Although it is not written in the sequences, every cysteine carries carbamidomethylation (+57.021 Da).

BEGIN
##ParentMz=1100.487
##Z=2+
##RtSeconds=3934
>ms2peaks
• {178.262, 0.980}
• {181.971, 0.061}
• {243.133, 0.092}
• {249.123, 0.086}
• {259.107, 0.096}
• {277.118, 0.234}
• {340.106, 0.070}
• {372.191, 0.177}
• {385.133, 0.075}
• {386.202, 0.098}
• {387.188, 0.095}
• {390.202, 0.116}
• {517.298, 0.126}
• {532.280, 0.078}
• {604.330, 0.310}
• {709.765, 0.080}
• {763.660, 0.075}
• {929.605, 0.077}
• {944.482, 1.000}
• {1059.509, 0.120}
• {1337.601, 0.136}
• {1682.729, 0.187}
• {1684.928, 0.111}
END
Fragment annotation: 517.298 y4+; 604.330 y5+ +S; 944.482 y8+ +PGW; 1059.509 y9+ +D; 1337.601 y11+ +DY; 277.118 b2+ +EF; 390.202 b3+ +L; 386.202 y3-H2O+; 387.188 y3-NH3+; 259.107 b2-H2O+; 372.191 b3-H2O+; 249.123 a2+; 243.133 int LE
ID: EFLESQEDYDPGWSLQEK
Probability: 0.90
PTMs: none
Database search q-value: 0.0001

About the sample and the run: Putamen and entorhinal cortex patches lysed in RIPA; 5 µg protein short SDS-PAGE, in-gel trypsin digestion, peptide extraction; label-free LC-MS/MS on Orbitrap Fusion Lumos. Sample details: organism: Papio (baboon). The protease used was trypsin. The instrument was Orbitrap Fusion Lumos, and the fragmentation method was HCD.